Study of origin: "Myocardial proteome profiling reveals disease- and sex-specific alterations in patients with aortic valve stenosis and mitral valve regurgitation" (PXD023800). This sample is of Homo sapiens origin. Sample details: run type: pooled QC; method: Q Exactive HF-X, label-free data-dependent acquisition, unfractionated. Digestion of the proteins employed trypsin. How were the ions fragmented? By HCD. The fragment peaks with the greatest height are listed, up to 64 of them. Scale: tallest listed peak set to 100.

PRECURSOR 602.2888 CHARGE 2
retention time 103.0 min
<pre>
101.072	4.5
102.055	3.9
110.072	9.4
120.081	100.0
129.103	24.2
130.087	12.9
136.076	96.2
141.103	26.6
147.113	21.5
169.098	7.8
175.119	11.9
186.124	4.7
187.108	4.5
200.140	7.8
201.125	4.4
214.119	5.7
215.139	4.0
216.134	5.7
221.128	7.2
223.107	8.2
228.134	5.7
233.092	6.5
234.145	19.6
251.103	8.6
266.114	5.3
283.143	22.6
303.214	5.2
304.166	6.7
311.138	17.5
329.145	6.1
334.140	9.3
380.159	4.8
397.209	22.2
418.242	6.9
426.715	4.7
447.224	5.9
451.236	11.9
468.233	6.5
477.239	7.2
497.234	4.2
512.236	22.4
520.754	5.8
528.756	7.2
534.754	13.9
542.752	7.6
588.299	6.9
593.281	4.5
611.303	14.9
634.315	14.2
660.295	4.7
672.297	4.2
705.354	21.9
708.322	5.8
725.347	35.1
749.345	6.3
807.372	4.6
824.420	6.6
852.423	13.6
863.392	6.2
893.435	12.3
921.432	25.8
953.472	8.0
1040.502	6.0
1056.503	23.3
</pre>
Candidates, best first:
1. FYS(-h2o)VNVDYSK (highly likely)
Modified residues: dehydration on S3 | Chemical formula: C57H78N12O17 | Calculated mass: 1202.5608 Da | Precursor mass error: +1.9 ppm | Share of listed intensity explained: 67% | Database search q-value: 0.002
Identified fragments: 120.081 imm(F), 129.103 y1-H2O, 130.087 y1-NH3, 136.076 imm(Y), 141.103 internal-S(-h2o)V-CO, 147.113 y1, 169.098 internal-S(-h2o)V, 186.124 internal-VN-CO, 214.119 internal-VN, 216.134 y2-H2O, 223.107 internal-YS-CO, 233.092 internal-YS(-h2o), 234.145 y2, 251.103 internal-YS, 283.143 a2, 311.138 b2, 329.145 internal-NVD, 380.159 b3, 397.209 y3, 447.224 y8^2+, 512.236 y4, 528.756 y9^2+, 593.281 b5, 611.303 y5, 708.322 y6-NH3, 725.347 y6, 807.372 b7, 824.420 y7, 893.435 y8, 1056.503 y9